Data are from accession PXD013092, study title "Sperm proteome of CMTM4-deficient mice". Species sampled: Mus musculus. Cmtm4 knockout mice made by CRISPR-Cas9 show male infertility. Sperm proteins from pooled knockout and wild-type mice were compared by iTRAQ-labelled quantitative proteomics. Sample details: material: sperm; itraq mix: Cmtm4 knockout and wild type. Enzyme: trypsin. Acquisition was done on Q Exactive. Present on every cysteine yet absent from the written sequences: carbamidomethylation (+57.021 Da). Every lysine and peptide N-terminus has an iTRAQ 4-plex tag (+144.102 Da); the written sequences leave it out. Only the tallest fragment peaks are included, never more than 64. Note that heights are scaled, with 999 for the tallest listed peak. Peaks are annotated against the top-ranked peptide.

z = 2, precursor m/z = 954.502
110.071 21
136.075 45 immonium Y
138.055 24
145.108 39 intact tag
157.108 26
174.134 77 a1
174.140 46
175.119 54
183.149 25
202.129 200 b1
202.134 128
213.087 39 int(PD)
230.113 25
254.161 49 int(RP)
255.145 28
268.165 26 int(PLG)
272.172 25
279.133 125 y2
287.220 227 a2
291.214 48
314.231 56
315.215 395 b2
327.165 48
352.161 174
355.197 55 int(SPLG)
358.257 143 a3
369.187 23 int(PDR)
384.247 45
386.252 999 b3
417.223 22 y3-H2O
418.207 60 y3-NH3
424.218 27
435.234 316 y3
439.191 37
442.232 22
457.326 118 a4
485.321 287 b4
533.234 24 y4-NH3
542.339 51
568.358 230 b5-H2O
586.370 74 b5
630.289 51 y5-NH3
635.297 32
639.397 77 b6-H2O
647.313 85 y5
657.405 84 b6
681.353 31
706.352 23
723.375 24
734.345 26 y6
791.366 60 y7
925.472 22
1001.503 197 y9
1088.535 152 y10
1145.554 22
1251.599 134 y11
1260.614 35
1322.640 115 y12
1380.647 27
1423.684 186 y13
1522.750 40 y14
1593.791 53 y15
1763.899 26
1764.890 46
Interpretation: GIAVTAYSPLGSPDRPY [firm]
Modified residues: only the fixed ones; Matched intensity: 80%; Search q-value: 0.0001; Protein: Aldo-keto reductase family 1 member B7 (Akr1b7, P21300); Protein positions: 204-220; Measured neutral mass: 1906.989 Da; Cleavage: one end was not made by the enzyme